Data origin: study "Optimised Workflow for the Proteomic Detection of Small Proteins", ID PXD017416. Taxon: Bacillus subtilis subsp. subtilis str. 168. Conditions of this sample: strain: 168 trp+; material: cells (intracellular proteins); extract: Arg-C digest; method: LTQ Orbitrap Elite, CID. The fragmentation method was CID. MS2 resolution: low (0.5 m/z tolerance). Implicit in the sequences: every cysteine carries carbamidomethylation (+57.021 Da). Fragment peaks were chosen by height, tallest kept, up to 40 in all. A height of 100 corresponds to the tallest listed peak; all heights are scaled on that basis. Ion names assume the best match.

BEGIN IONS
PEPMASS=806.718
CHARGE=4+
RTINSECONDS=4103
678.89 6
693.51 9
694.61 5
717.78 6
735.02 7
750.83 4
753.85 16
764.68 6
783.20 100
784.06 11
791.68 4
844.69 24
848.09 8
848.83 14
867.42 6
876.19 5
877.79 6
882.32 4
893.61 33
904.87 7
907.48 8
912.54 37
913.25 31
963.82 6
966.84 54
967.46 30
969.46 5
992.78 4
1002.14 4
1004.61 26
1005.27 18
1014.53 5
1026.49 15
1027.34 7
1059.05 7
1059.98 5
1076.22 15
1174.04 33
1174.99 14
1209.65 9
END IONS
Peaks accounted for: y15++ at 848.83; y18++ at 1026.49; y19++ at 1076.22; y21++ at 1174.04; y21+++ at 783.20; y22++ at 1209.65; y23+++ at 844.69; y24+++ at 893.61; y25+++ at 912.54; y26+++ at 966.84; b6 at 693.51; b6 M+1 at 694.61
Best candidate: LVIYGFLAPVVNELPIEGVKKQ(deam)LVSVIER
Reliability: leaning
Competing matches: LVIYGFLAPVVN(deam)ELPIEGVKKQLVSVIER (doubtful)
Localization is not certain.